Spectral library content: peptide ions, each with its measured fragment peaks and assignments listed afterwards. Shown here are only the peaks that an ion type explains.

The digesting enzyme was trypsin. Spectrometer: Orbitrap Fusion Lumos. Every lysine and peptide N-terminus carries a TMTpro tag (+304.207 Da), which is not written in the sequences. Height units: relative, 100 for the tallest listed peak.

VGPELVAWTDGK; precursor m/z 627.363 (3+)
	159.092 / 47 [Imm-W]
	230.129 / 4 [AW-CO internal]
	258.123 / 7 [AW internal]
	305.215 / 8 [intact tag]
	404.283 / 23 [b1]
	451.320 / 19 [y1]
	461.304 / 19 [b2]
	508.341 / 52 [y2]
	606.342 / 22 [y3-NH3]
	623.368 / 47 [y3]
	687.399 / 100 [b4]
	706.408 / 5 [y4-H2O]
	724.417 / 46 [y4]
	772.489 / 11 [a5]
	800.484 / 70 [b5]
	892.482 / 4 [y5-H2O]
	899.549 / 26 [b6]
	910.495 / 10 [y5]
	970.591 / 35 [b7]
	981.534 / 5 [y6]
Confidence in the match: 99%

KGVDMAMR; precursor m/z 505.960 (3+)
	175.118 / 31 [y1]
	289.132 / 12 [y2-NH3]
	305.213 / 4 [intact tag]
	306.158 / 4 [y2]
	369.261 / 8 [b1++]
	377.194 / 3 [y3]
	397.774 / 4 [b2++]
	447.309 / 5 [b3++]
	491.211 / 5 [y4-NH3]
	508.236 / 100 [y4]
	570.340 / 26 [b5++]
	605.859 / 28 [b6++]
	722.333 / 4 [y6]
	779.352 / 22 [y7]
Confidence in the match: 99%